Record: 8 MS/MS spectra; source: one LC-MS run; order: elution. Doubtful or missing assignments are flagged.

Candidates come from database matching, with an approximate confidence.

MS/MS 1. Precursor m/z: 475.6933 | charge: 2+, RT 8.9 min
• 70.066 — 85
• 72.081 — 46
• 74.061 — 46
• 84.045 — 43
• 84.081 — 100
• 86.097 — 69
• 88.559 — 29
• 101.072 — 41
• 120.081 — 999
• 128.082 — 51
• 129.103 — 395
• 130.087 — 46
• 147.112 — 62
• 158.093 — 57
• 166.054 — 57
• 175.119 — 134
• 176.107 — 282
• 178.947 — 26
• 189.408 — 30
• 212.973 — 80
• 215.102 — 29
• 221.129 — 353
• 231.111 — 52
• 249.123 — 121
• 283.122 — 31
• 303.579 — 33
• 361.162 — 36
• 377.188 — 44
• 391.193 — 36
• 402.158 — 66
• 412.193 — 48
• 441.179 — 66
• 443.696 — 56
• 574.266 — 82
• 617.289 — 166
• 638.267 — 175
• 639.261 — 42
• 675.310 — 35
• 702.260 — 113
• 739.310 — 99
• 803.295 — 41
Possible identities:
1) FTNM[Oxidation]MM[Dioxidation]K (30%)
2) FTNM[Oxidation]M[Dioxidation]MK (30%)
Positional isomers that this scan does not fully resolve.
Measured neutral mass: 949.372 Da
Assignments, assuming the first: 74.061 (immonium T) | 84.081 (immonium K-NH3) | 120.081 (immonium F) | 129.103 (y(1)-H2O) | 130.087 (y(1)-NH3) | 147.112 (y(1)) | 221.129 (a(2)) | 231.111 (b(2)-H2O) | 249.123 (b(2)) | 402.158 (y(6)++) | 441.179 (y(3)) | 443.696 (precursor-CH4SO++) | 702.260 (y(5)) | 739.310 (y(6)-CH4SO)

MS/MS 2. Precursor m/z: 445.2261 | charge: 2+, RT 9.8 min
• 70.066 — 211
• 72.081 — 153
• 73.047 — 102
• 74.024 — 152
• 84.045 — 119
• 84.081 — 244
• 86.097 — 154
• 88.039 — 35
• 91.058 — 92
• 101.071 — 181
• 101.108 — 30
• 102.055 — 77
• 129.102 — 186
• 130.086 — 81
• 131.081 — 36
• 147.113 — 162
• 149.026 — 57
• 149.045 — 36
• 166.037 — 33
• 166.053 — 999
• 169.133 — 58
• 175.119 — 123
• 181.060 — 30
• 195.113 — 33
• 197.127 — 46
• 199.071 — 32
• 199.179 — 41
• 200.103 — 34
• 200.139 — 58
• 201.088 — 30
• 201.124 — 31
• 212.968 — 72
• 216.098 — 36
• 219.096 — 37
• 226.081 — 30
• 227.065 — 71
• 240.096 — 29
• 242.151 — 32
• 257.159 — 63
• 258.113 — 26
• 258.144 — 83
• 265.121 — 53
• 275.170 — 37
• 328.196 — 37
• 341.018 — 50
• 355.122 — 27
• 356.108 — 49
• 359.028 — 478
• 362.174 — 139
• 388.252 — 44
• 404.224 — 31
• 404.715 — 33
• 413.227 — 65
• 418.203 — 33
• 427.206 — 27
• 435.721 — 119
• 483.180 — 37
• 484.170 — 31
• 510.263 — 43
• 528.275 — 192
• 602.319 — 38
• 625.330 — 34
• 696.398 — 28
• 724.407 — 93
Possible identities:
1) KAQAQ[Deamidated]PVM[Oxidation] (90%)
2) KAQ[Deamidated]AQPVM[Oxidation] (5%)
Positional isomers that this scan does not fully resolve.
Measured neutral mass: 888.438 Da; Residues whose order the peaks leave open: K1-A2, A4-Q5
Assignments, assuming the first: 70.066 (immonium P) | 72.081 (immonium V) | 84.045 (immonium Q-NH3) | 84.081 (immonium K-NH3) | 101.071 (immonium Q) | 101.108 (a(1)) | 102.055 (y(1)-CH4SO) | 166.053 (y(1)) | 200.139 (b(2)) | 201.124 (y(2)-CH4SO) | 265.121 (y(2)) | 328.196 (b(3)) | 362.174 (y(3)) | 413.227 (precursor-CH4SO++) | 510.263 (b(5)-H2O) | 528.275 (b(5)) | 625.330 (b(6))

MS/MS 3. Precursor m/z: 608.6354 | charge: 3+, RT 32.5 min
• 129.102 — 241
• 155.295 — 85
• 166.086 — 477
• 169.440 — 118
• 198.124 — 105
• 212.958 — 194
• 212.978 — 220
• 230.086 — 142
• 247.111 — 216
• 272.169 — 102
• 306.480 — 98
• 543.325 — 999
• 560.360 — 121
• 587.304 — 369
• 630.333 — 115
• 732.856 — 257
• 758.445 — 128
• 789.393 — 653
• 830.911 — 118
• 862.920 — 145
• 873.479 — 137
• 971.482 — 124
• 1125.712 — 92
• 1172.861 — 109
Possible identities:
1) VM[Oxidation]LGETNPADSKPGTIR and a sodium ion in place of a proton (+21.982 Da), position not fixed by the fragments (40%)
Measured neutral mass: 1822.884 Da
Assignments: 247.111 (b(2)) | 272.169 (y(5)++) | 543.325 (y(5)) | 587.304 (precursor-CH4SO+++) | 732.856 (y(14)++) | 758.445 (y(7)) | 789.393 (y(15)++) | 830.911 (y(16)-CH4SO++) | 862.920 (y(16)++) | 873.479 (y(8))

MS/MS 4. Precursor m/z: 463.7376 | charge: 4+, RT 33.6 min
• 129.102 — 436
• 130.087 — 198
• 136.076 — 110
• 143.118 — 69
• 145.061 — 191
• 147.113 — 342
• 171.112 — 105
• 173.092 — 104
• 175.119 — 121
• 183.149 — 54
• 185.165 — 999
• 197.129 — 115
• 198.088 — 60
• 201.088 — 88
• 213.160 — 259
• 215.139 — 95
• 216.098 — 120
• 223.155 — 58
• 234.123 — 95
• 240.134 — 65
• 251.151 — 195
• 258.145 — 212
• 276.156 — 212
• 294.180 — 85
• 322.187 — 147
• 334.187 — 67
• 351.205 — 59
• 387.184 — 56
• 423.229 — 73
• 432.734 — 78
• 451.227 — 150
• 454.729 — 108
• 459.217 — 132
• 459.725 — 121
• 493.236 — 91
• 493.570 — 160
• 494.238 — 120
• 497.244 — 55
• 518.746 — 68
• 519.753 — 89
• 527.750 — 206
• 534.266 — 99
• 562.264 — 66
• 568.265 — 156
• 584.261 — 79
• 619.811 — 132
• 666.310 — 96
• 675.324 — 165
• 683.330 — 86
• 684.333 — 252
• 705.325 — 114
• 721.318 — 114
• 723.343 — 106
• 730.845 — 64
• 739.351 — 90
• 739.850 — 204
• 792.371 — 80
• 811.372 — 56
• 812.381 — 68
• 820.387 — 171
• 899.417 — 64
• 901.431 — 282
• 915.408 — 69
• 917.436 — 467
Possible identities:
1) VLGSQEALHPVH[Oxidation]YEEK (50%)
2) VLGSQEALHP[Oxidation]VHYEEK (20%)
Positional isomers that this scan does not fully resolve.
Measured neutral mass: 1850.921 Da
Assignments, assuming the first: 129.102 (y(1)-H2O) | 130.087 (y(1)-NH3) | 136.076 (immonium Y) | 143.118 (internal-LG-CO) | 145.061 (internal-GS) | 147.113 (y(1)) | 171.112 (internal-LG) | 173.092 (internal-EA-CO) | 185.165 (a(2)) | 197.129 (internal-PV) | 198.088 (internal-SQ-H2O) | 201.088 (internal-EA) | 213.160 (b(2)) | 216.098 (internal-SQ) | 223.155 (internal-LH-CO) | 251.151 (internal-LH) | 258.145 (y(2)-H2O) | 276.156 (y(2)) | 322.187 (internal-ALH) | 334.187 (internal-HPV) | 387.184 (y(3)-H2O) | 451.227 (internal-EALH) | 459.217 (y(7)++) | 518.746 (y(8)-H2O++) | 527.750 (y(8)++) | 568.265 (y(4)) | 619.811 (y(10)++) | 675.324 (y(11)-H2O++) | 684.333 (y(11)++) | 721.318 (y(5)) | 739.351 (y(12)-H2O++) | 739.850 (y(12)-NH3++) | 811.372 (y(14)-H2O++) | 820.387 (y(6)) | 899.417 (y(7)-H2O) | 917.436 (y(7))

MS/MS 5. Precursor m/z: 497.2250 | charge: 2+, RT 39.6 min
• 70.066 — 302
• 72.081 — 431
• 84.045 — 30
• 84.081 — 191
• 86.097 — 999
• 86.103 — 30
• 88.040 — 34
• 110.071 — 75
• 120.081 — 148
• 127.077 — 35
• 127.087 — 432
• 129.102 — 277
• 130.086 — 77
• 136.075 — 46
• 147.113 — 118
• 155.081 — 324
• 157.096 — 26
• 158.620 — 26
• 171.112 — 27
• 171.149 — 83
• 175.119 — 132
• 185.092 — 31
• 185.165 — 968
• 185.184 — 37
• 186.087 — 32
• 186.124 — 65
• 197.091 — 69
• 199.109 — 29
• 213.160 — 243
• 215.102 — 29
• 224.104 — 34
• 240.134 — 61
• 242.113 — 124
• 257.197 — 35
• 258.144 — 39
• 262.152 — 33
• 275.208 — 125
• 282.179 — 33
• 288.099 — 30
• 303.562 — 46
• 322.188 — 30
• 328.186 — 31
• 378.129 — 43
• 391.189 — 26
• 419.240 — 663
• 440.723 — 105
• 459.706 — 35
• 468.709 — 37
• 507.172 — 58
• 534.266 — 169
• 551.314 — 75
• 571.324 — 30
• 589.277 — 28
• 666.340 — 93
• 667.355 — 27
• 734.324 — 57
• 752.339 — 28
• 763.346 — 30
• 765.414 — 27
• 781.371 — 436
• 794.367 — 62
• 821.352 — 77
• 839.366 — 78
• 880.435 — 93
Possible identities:
1) GPSW[Dioxidation]DPFR (90%)
Measured neutral mass: 992.435 Da; Residues whose order the peaks leave open: none
Assignments: 70.066 (immonium P) | 88.040 (immonium D) | 120.081 (immonium F) | 127.087 (a(2)) | 155.081 (b(2)) | 175.119 (y(1)) | 224.104 (b(3)-H2O) | 242.113 (b(3)) | 322.188 (y(2)) | 419.240 (y(3)) | 459.706 (y(7)-H2O++) | 468.709 (y(7)++) | 534.266 (y(4)) | 734.324 (y(5)-H2O) | 752.339 (y(5)) | 821.352 (y(6)-H2O) | 839.366 (y(6))

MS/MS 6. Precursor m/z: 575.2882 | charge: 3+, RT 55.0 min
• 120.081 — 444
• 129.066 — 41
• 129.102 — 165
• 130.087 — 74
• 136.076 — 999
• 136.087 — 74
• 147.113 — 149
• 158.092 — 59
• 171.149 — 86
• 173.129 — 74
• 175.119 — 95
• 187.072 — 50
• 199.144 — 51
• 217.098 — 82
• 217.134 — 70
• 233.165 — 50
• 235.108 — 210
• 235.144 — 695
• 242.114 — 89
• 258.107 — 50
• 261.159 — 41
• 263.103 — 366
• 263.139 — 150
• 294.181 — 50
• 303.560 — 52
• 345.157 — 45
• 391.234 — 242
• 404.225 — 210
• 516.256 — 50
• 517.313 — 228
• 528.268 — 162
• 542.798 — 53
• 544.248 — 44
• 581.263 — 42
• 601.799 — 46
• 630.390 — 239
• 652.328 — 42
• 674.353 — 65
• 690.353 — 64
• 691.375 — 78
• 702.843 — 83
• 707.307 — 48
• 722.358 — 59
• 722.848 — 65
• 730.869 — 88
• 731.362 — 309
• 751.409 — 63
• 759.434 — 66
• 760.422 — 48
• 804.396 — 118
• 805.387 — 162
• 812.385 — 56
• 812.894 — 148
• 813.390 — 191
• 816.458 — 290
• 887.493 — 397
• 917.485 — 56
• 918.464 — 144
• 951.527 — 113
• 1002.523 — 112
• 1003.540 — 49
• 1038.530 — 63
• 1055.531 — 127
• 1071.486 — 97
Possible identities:
1) VYGTTFHIN[Deamidated]QGNPFK (85%)
2) VYGTTFHINQ[Deamidated]GNPFK (5%)
Positional isomers that this scan does not fully resolve.
Measured neutral mass: 1722.843 Da; Residues whose order the peaks leave open: Q10-N12
Assignments, assuming the first: 120.081 (immonium F) | 129.102 (y(1)-H2O) | 130.087 (y(1)-NH3) | 136.076 (immonium Y) | 147.113 (y(1)) | 235.144 (a(2)) | 263.139 (b(2)) | 294.181 (y(2)) | 391.234 (y(3)) | 528.268 (y(9)++) | 601.799 (y(10)++) | 652.328 (y(11)++) | 690.353 (y(6)) | 702.843 (y(12)++) | 722.358 (y(13)-H2O++) | 722.848 (y(13)-NH3++) | 731.362 (y(13)++) | 805.387 (y(7)) | 812.894 (y(14)++) | 813.390 (y(14)++ isotope) | 918.464 (y(8)) | 1055.531 (y(9))

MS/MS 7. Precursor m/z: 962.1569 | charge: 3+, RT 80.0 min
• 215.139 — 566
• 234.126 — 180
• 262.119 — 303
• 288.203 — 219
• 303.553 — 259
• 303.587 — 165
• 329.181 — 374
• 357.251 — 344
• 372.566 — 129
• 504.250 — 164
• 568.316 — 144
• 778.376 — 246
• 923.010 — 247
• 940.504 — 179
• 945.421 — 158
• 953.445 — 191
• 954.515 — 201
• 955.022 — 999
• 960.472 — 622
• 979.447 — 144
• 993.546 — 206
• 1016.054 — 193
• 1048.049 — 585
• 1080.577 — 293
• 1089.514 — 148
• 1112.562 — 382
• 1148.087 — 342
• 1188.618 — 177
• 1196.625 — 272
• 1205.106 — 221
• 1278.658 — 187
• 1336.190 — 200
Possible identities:
1) TLNFNAEGEPELLM[Dioxidation]LANWRPAQPLK (25%)
2) TLNFNAEGEPELLMLANW[Dioxidation]RPAQPLK (10%)
Positional isomers that this scan does not fully resolve.
Measured neutral mass: 2883.449 Da
Assignments, assuming the first: 215.139 (b(2)) | 234.126 (internal-NF-CO) | 262.119 (internal-NF) | 329.181 (b(3)) | 357.251 (y(3)) | 955.022 (y(16)++) | 1048.049 (y(18)++) | 1112.562 (y(19)++) | 1148.087 (y(20)++) | 1205.106 (y(21)++) | 1278.658 (y(22)++)

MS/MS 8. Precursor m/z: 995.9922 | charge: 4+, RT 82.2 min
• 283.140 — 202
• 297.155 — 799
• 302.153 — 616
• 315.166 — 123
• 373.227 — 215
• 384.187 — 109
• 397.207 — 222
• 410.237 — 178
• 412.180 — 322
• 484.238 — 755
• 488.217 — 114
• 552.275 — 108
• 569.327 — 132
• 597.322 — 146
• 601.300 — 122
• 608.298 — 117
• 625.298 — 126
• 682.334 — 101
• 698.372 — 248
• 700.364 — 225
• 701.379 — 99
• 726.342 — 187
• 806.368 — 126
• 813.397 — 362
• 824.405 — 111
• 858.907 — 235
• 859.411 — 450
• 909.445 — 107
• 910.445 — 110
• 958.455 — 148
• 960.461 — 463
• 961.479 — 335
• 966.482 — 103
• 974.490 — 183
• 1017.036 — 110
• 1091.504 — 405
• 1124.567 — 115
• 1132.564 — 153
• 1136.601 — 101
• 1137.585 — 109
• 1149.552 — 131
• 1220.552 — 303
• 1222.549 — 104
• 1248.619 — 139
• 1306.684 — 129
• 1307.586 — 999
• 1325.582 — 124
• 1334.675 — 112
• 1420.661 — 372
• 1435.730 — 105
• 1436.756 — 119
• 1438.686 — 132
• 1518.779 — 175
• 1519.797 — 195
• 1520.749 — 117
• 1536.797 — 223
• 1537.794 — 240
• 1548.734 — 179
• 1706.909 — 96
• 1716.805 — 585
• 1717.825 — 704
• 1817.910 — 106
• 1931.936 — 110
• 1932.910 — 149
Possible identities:
1) VMAVDALVTSHPLTTPANEVNTPAQISEMFDTISYSK via the M+3 peak (55%)
2) VMAVDALVTSHPLTTPANEVN[Deamidated]TPAQISEMFDTISYSK via the M+2 peak (40%)
3) VMAVDALVTSHPLTTPAN[Deamidated]EVNTPAQISEMFDTISYSK via the M+2 peak (5%)
Either deamidation, or the instrument picked a heavier isotope.
Measured neutral mass: 3979.940 Da (M+3 peak)
Assignments, assuming the first: 283.140 (internal-PAN) | 297.155 (internal-PAQ) | 302.153 (b(3)) | 315.166 (internal-VNT) | 384.187 (internal-TPAN) | 397.207 (y(3)) | 410.237 (internal-PAQI) | 412.180 (internal-PANE) | 484.238 (y(4)) | 597.322 (y(5)) | 698.372 (y(6)) | 700.364 (b(7)) | 813.397 (y(7)) | 858.907 (y(15)++) | 859.411 (y(15)++ isotope) | 909.445 (y(16)++) | 960.461 (y(8)) | 974.490 (b(19)++) | 1091.504 (y(9)) | 1124.567 (b(11)) | 1220.552 (y(10)) | 1307.586 (y(11)) | 1420.661 (y(12)) | 1435.730 (b(28)-NH3++) | 1518.779 (b(15)-H2O) | 1536.797 (b(15)) | 1537.794 (b(15) isotope) | 1548.734 (y(13)) | 1716.805 (y(15))

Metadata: Sampled organism(s): Bos taurus. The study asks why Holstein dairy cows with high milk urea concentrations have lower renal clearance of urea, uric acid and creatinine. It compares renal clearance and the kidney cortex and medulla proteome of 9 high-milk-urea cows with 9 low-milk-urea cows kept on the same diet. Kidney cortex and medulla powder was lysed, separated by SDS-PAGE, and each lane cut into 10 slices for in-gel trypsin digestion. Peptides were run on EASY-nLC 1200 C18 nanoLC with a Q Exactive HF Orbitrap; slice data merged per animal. The sample: strain: German Holstein; material: kidney cortex and medulla; medium: total mixed ration, 15% crude protein. Proteolysis was carried out with trypsin. Measurements were performed with Q Exactive HF as the instrument.